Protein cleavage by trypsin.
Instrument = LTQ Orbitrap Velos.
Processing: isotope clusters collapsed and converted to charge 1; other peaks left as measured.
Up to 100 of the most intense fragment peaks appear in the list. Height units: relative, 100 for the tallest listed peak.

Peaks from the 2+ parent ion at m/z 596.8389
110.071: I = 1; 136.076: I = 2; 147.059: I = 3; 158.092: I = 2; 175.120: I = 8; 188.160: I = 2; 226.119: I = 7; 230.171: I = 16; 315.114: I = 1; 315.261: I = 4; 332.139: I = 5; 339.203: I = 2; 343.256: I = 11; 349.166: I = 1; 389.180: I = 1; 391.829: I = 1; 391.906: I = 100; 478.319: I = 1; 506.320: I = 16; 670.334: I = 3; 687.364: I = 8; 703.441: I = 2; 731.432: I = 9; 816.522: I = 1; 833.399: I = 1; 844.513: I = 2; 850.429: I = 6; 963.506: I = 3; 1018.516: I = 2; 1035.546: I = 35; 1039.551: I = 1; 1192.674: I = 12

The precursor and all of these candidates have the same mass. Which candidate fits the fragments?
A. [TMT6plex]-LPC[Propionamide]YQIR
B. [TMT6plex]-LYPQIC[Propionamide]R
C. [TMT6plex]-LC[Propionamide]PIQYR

Selected: B, [TMT6plex]-LYPQIC[Propionamide]R.

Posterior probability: 0.99
Peak identities: {"Imm-Y": 136.076, "y1-NH3": 158.092, "y1": 175.120, "tag ion": 230.171, "a1": 315.261, "y2-NH3": 332.139, "internal PQI": 339.203, "b1": 343.256, "y2": 349.166, "internal YPQ": 389.180, "b2": 506.320, "y5-NH3": 670.334, "y5": 687.364, "a4": 703.441, "b4": 731.432, "a5": 816.522, "y6-NH3": 833.399, "b5": 844.513, "y6": 850.429, "prec": 1192.674}